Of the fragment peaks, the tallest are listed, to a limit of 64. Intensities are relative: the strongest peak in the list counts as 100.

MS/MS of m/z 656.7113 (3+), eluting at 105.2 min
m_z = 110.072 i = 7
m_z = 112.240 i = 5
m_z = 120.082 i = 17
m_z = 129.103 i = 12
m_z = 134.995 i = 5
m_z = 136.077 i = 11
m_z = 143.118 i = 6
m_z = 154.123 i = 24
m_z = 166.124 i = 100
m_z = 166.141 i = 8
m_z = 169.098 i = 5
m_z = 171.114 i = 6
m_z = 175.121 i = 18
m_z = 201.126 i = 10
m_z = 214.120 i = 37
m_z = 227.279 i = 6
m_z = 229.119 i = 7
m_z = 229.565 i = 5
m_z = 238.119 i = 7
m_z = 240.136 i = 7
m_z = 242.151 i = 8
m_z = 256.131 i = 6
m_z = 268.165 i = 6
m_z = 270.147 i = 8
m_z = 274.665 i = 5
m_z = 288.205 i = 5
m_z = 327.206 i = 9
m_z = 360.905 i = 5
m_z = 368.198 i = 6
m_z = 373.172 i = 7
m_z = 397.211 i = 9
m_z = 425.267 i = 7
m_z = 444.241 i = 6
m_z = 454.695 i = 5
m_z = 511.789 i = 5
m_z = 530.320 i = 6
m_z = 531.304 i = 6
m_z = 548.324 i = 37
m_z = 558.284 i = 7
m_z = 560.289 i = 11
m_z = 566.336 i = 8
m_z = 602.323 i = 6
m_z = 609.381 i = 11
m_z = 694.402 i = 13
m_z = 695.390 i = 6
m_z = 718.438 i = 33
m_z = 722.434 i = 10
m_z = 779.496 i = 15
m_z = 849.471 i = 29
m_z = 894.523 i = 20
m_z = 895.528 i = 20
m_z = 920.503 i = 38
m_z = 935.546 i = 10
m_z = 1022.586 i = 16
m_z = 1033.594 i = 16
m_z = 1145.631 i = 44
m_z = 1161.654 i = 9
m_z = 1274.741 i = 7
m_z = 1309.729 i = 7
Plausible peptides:
- VNLPAAQLQIAMGIPLYR, very strong
Formula: C90H150N24O23S | Theoretical neutral mass: 1967.1026 Da | Matched intensity: 38% | Bond coverage: 11 of 17 | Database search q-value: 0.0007 | Source protein: Acetyl-CoA carboxylase 1 (ACACA, Q13085) | Neutral mass: 1967.112 Da | Residues whose order the peaks leave open: V1-N2, P4-A6, G13-I14, P15-Y17
Fragment ions:
y8: 920.503
y4: 548.324
b2: 214.120
y6: 718.438
y7: 849.471
y1: 175.121
y9: 1033.594
b7: 694.402
immonium Y: 136.077
b9: 935.546
y10: 1161.654
b3: 327.206
b6: 566.336
y11: 1274.741
int(PAA): 240.136
int(PAAQ): 368.198
y4-NH3: 531.304
y4^2: 274.665

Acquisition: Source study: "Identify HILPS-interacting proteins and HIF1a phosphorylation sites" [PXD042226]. Sample: Homo sapiens. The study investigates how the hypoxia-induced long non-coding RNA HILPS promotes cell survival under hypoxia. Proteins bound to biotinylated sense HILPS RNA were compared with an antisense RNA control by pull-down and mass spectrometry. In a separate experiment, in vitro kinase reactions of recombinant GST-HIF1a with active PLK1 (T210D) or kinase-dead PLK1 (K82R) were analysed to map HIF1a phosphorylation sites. Sample conditions: material: RNA pull-down eluate; treatment: bait: biotinylated sense HILPS RNA. The proteins underwent trypsin digestion. How were the spectra acquired? On Q Exactive, using HCD.